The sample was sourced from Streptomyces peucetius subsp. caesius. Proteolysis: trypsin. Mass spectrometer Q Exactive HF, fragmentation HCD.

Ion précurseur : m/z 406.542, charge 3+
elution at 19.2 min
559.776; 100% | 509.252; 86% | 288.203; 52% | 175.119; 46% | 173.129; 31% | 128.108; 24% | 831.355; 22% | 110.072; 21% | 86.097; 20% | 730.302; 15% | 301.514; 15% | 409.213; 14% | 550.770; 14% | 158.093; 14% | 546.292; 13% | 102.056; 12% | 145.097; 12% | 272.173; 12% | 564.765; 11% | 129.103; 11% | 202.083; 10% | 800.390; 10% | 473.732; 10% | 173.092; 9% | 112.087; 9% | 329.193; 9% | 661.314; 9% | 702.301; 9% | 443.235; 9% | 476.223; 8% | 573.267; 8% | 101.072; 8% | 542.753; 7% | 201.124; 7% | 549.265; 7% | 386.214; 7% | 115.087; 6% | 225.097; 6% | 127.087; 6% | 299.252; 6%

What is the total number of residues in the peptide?
Its length is 10 residues.

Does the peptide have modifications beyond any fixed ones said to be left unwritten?
None to report.

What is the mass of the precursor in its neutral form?
1216.604 Da, the result of (m/z minus 1.00728) times 3.

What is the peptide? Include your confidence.
- VTAERDEELR, confident, 99%

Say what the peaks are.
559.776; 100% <y9(2+)> | 509.252; 86% <y8(2+)> | 288.203; 52% <y2> | 175.119; 46% <y1> | 173.129; 31% <a2> | 128.108; 24% <n/a> | 831.355; 22% <n/a> | 110.072; 21% <n/a> | 86.097; 20% <imm L/I> | 730.302; 15% <n/a> | 301.514; 15% <n/a> | 409.213; 14% <y6(2+)> | 550.770; 14% <y9-H2O(2+)> | 158.093; 14% <y1-NH3> | 546.292; 13% <y4> | 102.056; 12% <imm E> | 145.097; 12% <internal TA-CO> | 272.173; 12% <n/a> | 564.765; 11% <n/a> | 129.103; 11% <n/a> | 202.083; 10% <n/a> | 800.390; 10% <y6-NH3> | 473.732; 10% <y7(2+)> | 173.092; 9% <internal TA> | 112.087; 9% <imm R-NH3> | 329.193; 9% <n/a> | 661.314; 9% <y5> | 702.301; 9% <n/a> | 443.235; 9% <n/a> | 476.223; 8% <n/a> | 573.267; 8% <n/a> | 101.072; 8% <n/a> | 542.753; 7% <n/a> | 201.124; 7% <b2> | 549.265; 7% <n/a> | 386.214; 7% <n/a> | 115.087; 6% <n/a> | 225.097; 6% <n/a> | 127.087; 6% <n/a> | 299.252; 6% <n/a>

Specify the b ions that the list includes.
b2.

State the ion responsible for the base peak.
m/z 559.776 is due to y9(2+), that is, the last 9 residues (TAERDEELR), charge 2+.

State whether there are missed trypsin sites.
Missed cleavage count: 1; located after R5.

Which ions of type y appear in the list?
y1, y2, y4, y5, y6, y7, y8 and y9.